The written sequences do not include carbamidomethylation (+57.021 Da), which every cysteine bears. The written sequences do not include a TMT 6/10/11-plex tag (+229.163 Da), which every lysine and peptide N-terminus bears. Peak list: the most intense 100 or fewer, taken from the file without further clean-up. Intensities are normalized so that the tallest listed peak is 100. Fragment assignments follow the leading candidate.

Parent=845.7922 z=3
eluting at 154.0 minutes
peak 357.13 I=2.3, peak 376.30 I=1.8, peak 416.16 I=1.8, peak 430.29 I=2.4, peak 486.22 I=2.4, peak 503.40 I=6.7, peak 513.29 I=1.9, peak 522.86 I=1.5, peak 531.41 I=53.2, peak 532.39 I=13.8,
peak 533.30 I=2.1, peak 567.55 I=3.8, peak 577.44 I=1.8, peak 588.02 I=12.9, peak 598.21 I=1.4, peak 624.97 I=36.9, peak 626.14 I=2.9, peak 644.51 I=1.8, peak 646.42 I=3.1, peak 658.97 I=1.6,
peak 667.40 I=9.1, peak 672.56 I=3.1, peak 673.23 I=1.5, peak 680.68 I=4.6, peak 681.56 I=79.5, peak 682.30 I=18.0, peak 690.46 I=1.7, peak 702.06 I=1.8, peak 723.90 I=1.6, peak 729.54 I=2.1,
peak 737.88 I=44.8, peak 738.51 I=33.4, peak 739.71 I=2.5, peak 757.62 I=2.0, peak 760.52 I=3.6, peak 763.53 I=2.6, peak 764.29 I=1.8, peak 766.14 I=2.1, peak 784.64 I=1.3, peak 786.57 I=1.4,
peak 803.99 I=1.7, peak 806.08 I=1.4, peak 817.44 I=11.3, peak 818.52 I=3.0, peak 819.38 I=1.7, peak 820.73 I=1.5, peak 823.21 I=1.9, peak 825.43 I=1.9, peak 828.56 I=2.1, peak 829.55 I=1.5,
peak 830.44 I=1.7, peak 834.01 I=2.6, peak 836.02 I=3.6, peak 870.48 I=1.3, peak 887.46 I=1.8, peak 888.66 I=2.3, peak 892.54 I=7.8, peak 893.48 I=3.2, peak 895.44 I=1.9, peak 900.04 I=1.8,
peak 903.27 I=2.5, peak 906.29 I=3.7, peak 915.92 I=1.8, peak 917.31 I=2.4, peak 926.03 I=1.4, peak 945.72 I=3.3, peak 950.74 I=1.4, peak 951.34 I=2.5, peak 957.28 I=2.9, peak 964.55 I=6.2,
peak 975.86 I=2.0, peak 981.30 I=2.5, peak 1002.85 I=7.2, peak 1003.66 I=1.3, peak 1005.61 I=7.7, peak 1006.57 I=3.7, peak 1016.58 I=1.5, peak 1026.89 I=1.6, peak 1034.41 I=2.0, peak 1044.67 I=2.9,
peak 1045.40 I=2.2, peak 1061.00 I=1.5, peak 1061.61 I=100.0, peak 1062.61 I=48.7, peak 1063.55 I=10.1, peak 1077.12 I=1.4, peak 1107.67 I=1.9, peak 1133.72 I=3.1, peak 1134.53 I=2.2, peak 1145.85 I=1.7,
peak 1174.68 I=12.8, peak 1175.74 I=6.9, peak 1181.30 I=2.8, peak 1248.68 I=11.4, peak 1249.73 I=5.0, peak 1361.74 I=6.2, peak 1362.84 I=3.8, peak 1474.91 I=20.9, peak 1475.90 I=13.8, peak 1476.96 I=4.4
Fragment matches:
y4 532.39
y5 +N 646.42
y6 +N 760.52
y7 +G 817.44
y8 +F 964.55
y9 +P 1061.61
y9++ 531.41
y10 +I 1174.68
y10++ 588.02
y13++ +QDI 766.14
b2 +SI 430.29
b4 +FW 763.53
b5 +E 892.54
b6 +L 1005.61
b7 +Q 1133.72
b8 +D 1248.68
b8++ 624.97
b9 +I 1361.74
b9++ 681.56
b10 +I 1474.91
b10++ 737.88
b13++ +PFG 888.66
b14++ +N 945.72
b18++ 1181.30
b9-H2O++ 672.56
y4 13C 533.30
y7 13C 818.52
b5 13C 893.48
b6 13C 1006.57
y9 13C 1062.61
b7 13C 1134.53
y10 13C 1175.74
b8 13C 1249.73
b9 13C 1362.84
b10 13C 1475.90
Peptide matches:
#1 SIFWELQDIIPFGNNPIFR - 99%
Theoretical neutral mass: 2534.3525 Da
Precursor error: +0.9 ppm
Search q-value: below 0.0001
Species: Homo sapiens
Residues whose order the peaks leave open: S1-I2, F3-W4, P16-F18

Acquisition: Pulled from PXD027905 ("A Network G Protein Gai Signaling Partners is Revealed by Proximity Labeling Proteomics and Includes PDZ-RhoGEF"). Taxon: Homo sapiens. Digestion enzyme: trypsin. Acquisition details: instrument Orbitrap Fusion, fragmentation CID. Fragment m/z values are accurate only to about 0.5.